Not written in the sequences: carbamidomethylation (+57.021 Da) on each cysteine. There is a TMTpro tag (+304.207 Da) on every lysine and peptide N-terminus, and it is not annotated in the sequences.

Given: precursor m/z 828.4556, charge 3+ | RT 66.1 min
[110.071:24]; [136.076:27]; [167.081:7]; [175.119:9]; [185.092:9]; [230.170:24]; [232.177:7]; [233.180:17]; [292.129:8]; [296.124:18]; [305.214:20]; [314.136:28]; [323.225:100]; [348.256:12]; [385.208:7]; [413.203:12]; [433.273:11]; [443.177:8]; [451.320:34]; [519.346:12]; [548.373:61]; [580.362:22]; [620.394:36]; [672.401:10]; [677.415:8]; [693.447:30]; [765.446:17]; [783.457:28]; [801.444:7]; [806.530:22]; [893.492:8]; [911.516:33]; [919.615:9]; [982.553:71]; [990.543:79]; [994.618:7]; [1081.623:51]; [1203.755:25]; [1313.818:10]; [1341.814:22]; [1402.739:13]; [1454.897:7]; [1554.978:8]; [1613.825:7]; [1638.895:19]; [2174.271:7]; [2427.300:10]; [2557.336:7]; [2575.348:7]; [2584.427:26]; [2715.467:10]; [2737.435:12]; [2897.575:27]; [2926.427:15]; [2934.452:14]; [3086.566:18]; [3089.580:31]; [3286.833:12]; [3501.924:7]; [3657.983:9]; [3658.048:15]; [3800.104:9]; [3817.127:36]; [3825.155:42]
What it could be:
1) TITYQAVPSEVPSEEPK (0.99)
Precursor mass error: -0.1 ppm | Matched intensity: 43% | Backbone bonds with an ion: 11 of 16 | Protein match: Eukaryotic translation initiation factor 2A (Eif2a, A0A8I6GH40) | Location: 472-488
Fragment annotation: 990.543 is y(6), 982.553 is b(6), 548.373 is y(2), 1081.623 is b(7), 620.394 is b(3), 451.320 is y(1), 911.516 is b(5), 783.457 is b(4), 314.136 is int(PSE), 136.076 is imm Y, 305.214 is cleaved tag, 296.124 is int(PSE-H2O), 765.446 is b(4)-H2O, 1402.739 is y(10), 519.346 is b(2), 413.203 is int(VPSE), 893.492 is y(5), 677.415 is y(3), 443.177 is int(PSEE)

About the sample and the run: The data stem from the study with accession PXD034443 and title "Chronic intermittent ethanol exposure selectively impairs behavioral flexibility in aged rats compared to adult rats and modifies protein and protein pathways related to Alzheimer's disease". Sample source (organism): Rattus norvegicus. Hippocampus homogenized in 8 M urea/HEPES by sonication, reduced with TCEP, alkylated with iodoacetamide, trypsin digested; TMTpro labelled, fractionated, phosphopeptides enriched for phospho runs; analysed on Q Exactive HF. Sample conditions: material: hippocampus; time: aged (70 weeks old at start); tmt mix: ethanol gavage and water gavage rats; fraction: 21. Proteolysis was carried out with trypsin. The mass spectrometer was Q Exactive HF.